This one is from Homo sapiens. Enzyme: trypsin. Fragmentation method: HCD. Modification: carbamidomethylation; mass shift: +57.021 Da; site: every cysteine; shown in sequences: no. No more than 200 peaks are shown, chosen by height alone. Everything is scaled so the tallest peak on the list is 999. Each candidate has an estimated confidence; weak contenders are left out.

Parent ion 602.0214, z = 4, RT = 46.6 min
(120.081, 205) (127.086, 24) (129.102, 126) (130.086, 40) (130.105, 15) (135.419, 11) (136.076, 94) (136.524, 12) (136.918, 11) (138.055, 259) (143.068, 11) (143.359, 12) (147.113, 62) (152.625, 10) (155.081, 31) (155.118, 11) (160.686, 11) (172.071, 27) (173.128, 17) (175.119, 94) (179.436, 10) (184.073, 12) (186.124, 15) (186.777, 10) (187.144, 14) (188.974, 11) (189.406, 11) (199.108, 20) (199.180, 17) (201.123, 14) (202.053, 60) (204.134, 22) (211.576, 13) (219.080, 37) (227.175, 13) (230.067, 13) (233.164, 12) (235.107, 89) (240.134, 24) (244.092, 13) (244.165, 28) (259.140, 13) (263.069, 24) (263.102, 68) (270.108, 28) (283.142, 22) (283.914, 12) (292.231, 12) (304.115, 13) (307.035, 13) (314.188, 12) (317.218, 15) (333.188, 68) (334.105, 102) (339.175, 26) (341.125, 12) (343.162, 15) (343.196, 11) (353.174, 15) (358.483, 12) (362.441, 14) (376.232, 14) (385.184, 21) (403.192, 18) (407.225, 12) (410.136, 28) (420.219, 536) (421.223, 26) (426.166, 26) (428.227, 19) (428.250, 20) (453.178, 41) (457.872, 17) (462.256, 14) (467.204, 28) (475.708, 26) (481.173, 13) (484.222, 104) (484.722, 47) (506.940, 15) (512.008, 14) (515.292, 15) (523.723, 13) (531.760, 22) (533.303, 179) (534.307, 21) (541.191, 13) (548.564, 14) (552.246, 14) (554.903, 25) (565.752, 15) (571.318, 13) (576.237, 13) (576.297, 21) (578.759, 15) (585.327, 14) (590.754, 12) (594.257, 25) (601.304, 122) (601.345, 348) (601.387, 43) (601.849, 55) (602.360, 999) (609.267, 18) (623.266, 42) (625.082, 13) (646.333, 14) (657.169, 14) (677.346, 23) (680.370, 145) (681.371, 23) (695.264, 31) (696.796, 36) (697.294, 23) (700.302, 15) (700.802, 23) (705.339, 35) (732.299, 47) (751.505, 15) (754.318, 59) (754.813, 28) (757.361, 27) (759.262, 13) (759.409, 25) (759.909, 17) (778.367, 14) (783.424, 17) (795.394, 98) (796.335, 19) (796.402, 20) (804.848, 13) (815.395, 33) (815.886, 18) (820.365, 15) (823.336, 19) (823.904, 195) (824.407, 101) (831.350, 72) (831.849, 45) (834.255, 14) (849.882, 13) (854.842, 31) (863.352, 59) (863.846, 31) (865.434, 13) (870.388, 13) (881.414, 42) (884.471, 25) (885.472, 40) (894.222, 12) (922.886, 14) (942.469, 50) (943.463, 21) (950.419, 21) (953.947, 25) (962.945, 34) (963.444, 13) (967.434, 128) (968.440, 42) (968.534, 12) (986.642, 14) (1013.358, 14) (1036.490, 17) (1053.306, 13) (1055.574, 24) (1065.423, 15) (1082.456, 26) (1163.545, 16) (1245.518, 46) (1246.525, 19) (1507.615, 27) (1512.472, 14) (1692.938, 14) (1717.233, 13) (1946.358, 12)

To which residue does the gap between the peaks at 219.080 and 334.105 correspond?
Between the peaks lies a gap of 115.025, matching aspartate (D), for which the residue mass is 115.027.

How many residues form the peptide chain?
Its length is 20 residues.

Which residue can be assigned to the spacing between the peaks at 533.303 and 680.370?
The interval measures 147.067 and matches phenylalanine (F), residue mass 147.068.

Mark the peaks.
y4+ (420.22), Imm-F (120.08), y14++ (823.90), y5+ (533.30), y6+ (680.37), b3+ (334.11), y14++ iso1 (824.41), y7+ (795.39), Imm-Y (136.08), y1+ (175.12), internal DF-CO (235.11), internal DF (263.10), y3+ (333.19), b14++ (863.35), y8+ (942.47), b12++ (732.30), y15++ (881.41), a4+ (453.18), b2+ (219.08), internal PARHNE (705.34), y16++ (962.95), y14-NH3++ (815.40), b6-CH4SO+ (695.26), b14++ iso1 (863.85), b2-CH4SO+ (155.08), b14-NH3++ (854.84), b3-CH4SO+ (270.11), internal M[Oxidation]DF (410.14), y4+ iso1 (421.22), internal DFY (426.17), y16-H2O++ (953.95), internal M[Oxidation]D (263.07), y6+ iso1 (681.37), internal PARHN (576.30), y5+ iso1 (534.31), y7+ iso1 (796.40), y4-NH3+ (403.19), internal IS-CO (173.13), y17++ (1036.49), y5-H2O+ (515.29), internal IS (201.12), internal PARH (462.26), y7-NH3+ (778.37), y16++ iso1 (963.44), b4+ (481.17), b6+ (759.26), y2-NH3+ (259.14), internal NE (244.09), internal DFYD (541.19)

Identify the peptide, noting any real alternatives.
AM[Oxidation]DFYDPARHNEFDFISGTR
Reliability: 0.99

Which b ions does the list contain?
b2, b3, b4, b6, b12 and b14.

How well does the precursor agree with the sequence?
The theoretical value, m/z 602.0208, yields a relative error of +0.9 ppm.

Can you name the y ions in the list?
y1, y3, y4, y5, y6, y7, y8, y14, y15, y16 and y17.

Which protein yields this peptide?
Bifunctional 3'-phosphoadenosine 5'-phosphosulfate synthase 2 (PAPSS2, O95340), residues 561 to 580.